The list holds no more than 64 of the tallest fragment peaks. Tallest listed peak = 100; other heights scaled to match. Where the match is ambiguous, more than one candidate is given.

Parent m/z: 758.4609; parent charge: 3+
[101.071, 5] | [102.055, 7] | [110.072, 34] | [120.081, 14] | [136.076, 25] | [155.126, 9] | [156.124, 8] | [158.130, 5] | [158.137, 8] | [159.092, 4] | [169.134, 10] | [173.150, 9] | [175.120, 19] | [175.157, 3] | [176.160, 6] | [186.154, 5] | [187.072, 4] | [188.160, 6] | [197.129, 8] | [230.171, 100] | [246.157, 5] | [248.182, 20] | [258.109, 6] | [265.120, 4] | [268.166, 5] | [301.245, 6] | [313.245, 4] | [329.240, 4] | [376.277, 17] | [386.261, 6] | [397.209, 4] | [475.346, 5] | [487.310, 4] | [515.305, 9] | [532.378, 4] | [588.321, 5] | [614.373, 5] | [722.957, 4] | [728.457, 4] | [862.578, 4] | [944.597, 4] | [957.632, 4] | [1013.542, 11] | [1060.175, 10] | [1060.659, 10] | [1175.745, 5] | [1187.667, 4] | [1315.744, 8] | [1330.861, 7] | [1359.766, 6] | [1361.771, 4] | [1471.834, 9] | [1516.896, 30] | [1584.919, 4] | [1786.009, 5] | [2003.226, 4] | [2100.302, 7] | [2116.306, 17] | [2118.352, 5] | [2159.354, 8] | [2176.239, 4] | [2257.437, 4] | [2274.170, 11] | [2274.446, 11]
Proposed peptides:
1. DAALK[TMT6plex]QLEALEK[TMT6plex]EK[TMT6plex] (0.85)
Modifications: a TMT 6/10/11-plex tag on K5, a TMT 6/10/11-plex tag on K12 and a TMT 6/10/11-plex tag on K14
Calculated monoisotopic mass: 2272.3611 Da
Precursor error: -0.1 ppm
Explained intensity: 26%
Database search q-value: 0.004
Source protein: Nuclear mitotic apparatus protein 1 (NUMA1, Q14980)
Precursor neutral mass: 2272.361 Da
Order not fixed by the main ion series: D1-A2, L4-K5, Q6-E8, A9-E11, K12-E13
What each peak is: 101.071: Imm-Q, 102.055: Imm-E, 187.072: b2, 230.171: cleaved tag, 258.109: b3, 376.277: y1, 487.310: y2-18, 728.457: b5, 862.578: y3, 1175.745: y6

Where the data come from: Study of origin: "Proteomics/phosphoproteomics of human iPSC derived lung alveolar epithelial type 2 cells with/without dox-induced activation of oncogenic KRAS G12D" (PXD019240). Sample source (organism): Homo sapiens. Experimental condition: strain: iPSC line with NKX2-1 GFP and SFTPC tdTomato reporters; material: iPSC-derived alveolar epithelial type 2 cells; genotype: doxycycline-inducible KRAS G12D in AAVS1; extract: whole proteome; tmt mix: doxycycline vs vehicle. Protease for the digest: trypsin. Mass spectrometer: Q Exactive HF-X. Fragment peaks have been charge-reduced to 1+ wherever their charge could be determined.